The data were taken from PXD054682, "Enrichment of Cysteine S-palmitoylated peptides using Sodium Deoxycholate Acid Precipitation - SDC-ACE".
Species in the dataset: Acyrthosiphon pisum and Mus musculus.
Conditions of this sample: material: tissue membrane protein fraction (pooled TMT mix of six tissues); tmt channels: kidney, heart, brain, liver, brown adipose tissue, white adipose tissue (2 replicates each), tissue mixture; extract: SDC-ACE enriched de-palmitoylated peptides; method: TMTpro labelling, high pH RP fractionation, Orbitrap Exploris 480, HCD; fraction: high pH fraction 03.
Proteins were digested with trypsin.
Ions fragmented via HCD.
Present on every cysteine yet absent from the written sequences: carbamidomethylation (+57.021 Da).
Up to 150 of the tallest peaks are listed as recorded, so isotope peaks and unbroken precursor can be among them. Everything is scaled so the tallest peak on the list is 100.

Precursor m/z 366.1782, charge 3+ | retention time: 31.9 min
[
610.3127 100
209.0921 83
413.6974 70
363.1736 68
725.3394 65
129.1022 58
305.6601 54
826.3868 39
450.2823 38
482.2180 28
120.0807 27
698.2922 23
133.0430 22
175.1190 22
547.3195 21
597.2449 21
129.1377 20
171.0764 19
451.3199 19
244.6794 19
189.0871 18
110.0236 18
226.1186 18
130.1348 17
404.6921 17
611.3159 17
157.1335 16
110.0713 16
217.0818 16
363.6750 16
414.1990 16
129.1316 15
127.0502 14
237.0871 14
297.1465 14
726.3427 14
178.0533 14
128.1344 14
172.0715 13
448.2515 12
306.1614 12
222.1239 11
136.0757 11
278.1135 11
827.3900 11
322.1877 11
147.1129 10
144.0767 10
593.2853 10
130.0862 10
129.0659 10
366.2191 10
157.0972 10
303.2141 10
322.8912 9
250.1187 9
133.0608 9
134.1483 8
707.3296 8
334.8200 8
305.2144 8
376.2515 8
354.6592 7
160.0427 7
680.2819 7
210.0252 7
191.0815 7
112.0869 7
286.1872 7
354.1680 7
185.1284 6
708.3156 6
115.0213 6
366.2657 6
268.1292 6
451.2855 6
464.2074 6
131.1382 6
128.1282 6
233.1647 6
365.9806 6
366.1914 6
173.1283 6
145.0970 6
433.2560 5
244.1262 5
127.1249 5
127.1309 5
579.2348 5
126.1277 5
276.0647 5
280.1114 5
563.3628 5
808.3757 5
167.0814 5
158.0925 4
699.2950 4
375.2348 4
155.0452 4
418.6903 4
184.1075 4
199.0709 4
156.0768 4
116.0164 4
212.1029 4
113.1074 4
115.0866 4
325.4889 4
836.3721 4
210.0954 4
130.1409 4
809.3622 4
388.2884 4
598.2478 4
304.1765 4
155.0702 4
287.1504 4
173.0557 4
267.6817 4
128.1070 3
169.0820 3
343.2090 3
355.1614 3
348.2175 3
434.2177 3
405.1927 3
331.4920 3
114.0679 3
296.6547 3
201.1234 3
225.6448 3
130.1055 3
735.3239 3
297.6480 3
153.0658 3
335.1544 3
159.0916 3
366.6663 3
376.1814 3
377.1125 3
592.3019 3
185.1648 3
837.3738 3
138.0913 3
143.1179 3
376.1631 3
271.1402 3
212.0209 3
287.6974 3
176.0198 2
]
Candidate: NGVTDCFRK (99%)
Modifications: only the fixed ones
Elemental formula: C45H73N15O15S
Theoretical neutral mass: 1095.5131 Da
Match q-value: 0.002
Observed mass: 1095.513 Da
Peptide ends: one end was not made by the enzyme
Ions assigned:
112.09 immonium R-NH3
120.08 immonium F
129.10 y1-H2O
130.09 y1-NH3
133.04 immonium C(cam)
144.08 a2
147.11 y1
155.05 b2-NH3
157.10 internal GV
172.07 b2
173.13 internal VT-CO
189.09 internal TD-CO
199.07 internal TD-H2O
201.12 internal VT
217.08 internal TD
225.64 y3 2+
271.14 b3
276.06 internal DC
286.19 y2-NH3
297.15 y4-NH3 2+
297.65 y4-NH3 2+ iso1
303.21 y2
304.18 internal FR
305.66 y4 2+
306.16 y4 2+ iso1
354.17 y5-H2O 2+
354.66 y5-NH3 2+
355.16 y5-NH3 2+ iso1
363.17 y5 2+
363.68 y5 2+ iso1
377.11 internal TDC
404.69 y6-H2O 2+
405.19 y6-H2O 2+ iso1
413.70 y6 2+
414.20 y6 2+ iso1
433.26 y3-NH3
450.28 y3
451.29 y3 iso1
464.21 internal CFR
579.23 internal DCFR
592.30 y4-H2O
593.29 y4-NH3
610.31 y4
611.32 y4 iso1
707.33 y5-H2O
708.32 y5-NH3
725.34 y5
726.34 y5 iso1
808.38 y6-H2O
809.36 y6-NH3
826.39 y6
827.39 y6 iso1